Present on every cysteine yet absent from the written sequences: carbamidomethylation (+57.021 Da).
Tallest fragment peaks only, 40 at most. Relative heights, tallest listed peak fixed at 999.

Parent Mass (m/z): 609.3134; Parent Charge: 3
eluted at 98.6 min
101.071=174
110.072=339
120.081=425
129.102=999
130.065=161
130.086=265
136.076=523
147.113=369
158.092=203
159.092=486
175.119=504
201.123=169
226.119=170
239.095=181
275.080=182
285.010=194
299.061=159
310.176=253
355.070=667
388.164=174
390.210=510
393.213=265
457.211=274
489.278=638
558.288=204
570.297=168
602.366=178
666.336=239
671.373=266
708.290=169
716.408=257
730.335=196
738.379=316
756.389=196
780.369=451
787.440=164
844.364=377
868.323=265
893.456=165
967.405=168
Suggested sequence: VDKAGSPTLLNCLM[Oxidation]YK
Chance of being right: 99%
PTMs: oxidation on M14
Calculated monoisotopic mass: 1824.9114 Da
Share of listed intensity explained: 41%
Backbone bonds with an ion: 7 of 15
Organism: Homo sapiens
Measured neutral mass: 1824.918 Da
Peak identities:
m/z 129.10: y1-18
m/z 136.08: immonium Y
m/z 780.37: y6-64
m/z 844.36: y6
m/z 147.11: y1
m/z 738.38: b8-18
m/z 457.21: y3
m/z 393.21: y3-64
m/z 130.09: y1-17
m/z 310.18: y2
m/z 558.29: b6
m/z 756.39: b8
m/z 388.16: int(LNC)
m/z 570.30: y4
m/z 893.46: y7-64
Probable co-eluting peptide: DSGRYECVAANLVGSAR (3+), giving y1 175.12, y4 390.21, y5 489.28, y6 602.37, y7 716.41, y8 787.44, b7 868.32

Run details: Organism(s): Homo sapiens. Experimental condition: material: fibroblast cells; treatment: interleukin 1-beta; extract: nuclear protein fraction; method: data-dependent LC-MS/MS, Q Exactive, label-free. Peptides were produced with trypsin as the protease. Ions fragmented via HCD.